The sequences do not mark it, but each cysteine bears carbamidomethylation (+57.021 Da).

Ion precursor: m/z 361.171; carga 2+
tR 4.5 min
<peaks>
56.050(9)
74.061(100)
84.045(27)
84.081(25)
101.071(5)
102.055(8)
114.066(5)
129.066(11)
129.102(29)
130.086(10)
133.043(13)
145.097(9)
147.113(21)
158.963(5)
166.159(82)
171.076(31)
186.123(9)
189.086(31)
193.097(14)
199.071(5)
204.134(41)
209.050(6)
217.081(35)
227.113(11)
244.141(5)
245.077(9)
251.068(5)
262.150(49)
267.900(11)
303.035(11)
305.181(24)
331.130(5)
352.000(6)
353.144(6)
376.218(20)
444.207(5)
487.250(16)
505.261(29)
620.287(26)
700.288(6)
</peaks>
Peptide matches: {"TDEATGK": "very high, 99%"}
Mods: none; Molecular formula: C28H48N8O14; Theoretical neutral mass: 720.3290 Da; Share of listed intensity explained: 60%; Bonds covered: 6 of 6; Order not shown by the fragments: none
Explained peaks: {"147.11": "y1 +K", "204.13": "y2 +G", "305.18": "y3 +T", "376.22": "y4 +A", "505.26": "y5 +E", "620.29": "y6 +D", "217.08": "b2 +TD", "129.10": "y1-H2O", "130.09": "y1-NH3", "186.12": "y2-H2O", "487.25": "y5-H2O", "199.07": "b2-H2O", "74.06": "a1", "189.09": "a2", "245.08": "internal DE", "84.05": "imm(E-H2O)", "84.08": "imm(K-NH3)", "102.06": "imm(E)"}

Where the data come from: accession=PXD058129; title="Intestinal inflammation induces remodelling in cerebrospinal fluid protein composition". Sample species: Mus musculus. Conditions of this sample: material: cerebrospinal fluid; extract: ENRICH-iST bead enrichment. Digestion was done with trypsin. The instrument was Q Exactive.